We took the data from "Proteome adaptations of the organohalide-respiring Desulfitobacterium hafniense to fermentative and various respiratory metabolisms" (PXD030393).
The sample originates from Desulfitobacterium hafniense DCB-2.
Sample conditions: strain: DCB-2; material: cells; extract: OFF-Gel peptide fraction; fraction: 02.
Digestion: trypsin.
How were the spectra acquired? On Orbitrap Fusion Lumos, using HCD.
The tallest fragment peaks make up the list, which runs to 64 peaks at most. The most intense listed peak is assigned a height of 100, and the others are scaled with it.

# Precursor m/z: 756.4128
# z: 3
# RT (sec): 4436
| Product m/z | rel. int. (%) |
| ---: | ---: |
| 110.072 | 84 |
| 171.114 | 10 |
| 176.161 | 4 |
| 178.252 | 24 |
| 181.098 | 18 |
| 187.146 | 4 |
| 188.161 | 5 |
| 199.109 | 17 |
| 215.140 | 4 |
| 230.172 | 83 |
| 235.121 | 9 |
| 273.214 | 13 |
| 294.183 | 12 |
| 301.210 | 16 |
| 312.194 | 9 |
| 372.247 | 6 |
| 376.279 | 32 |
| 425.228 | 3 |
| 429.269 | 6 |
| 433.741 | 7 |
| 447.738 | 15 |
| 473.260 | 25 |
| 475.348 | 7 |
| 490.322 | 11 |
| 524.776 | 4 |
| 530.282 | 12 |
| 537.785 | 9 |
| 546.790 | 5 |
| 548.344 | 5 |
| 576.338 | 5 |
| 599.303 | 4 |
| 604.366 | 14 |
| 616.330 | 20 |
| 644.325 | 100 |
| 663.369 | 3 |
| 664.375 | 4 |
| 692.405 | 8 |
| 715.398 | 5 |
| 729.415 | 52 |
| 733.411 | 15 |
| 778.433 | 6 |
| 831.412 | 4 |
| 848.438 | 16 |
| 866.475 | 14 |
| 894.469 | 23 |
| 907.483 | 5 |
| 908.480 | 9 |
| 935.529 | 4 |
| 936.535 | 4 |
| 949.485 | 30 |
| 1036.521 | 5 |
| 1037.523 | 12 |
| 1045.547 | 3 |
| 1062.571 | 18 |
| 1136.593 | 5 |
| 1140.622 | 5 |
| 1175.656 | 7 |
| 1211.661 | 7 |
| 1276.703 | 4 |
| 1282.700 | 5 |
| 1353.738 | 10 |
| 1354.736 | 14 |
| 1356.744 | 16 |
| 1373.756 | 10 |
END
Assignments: 376.279 y1 +K(+229.16), 490.322 y2 +N, 604.366 y3 +N, 733.411 y4 +E, 848.438 y5 +D, 949.485 y6 +T, 1062.571 y7 +L, 1175.656 y8 +I, 1276.703 y9 +T, 1373.756 y10 +P, 301.210 b1 +(+229.16)-A, 473.260 b3 +GD, 530.282 b4 +G, 644.325 b5 +N, 894.469 b7 +LH, 447.738 b7 2+, 546.790 b9 2+ +PT, 715.398 y4-H2O, 831.412 y5-NH3, 1045.547 y7-NH3, 537.785 b9-H2O 2+, 273.214 a1, 616.330 a5, 866.475 a7, 171.114 int. PT-CO, 181.098 int. PT-H2O, 187.146 int. TI-CO, 199.109 int. PT, 215.140 int. TI, 235.121 int. HP, 294.183 int. PTI-H2O, 312.194 int. PTI, 110.072 imm H, 230.172 whole tag
Ranked matches:
1. (+229.16)-AGDGNLHPTILTDENNK(+229.16) | high
Mods: a TMT 6/10/11-plex tag on the N-terminus and a TMT 6/10/11-plex tag on K17 | Theoretical neutral mass: 2266.1959 Da | Precursor error: +9.1 ppm | Explained intensity: 73% | Bonds covered: 14 of 16 | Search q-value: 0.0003 | Observed mass: 2266.217 Da | Peptide ends: one end was not made by the enzyme | Residues the ladder does not order: G2-D3, L6-H7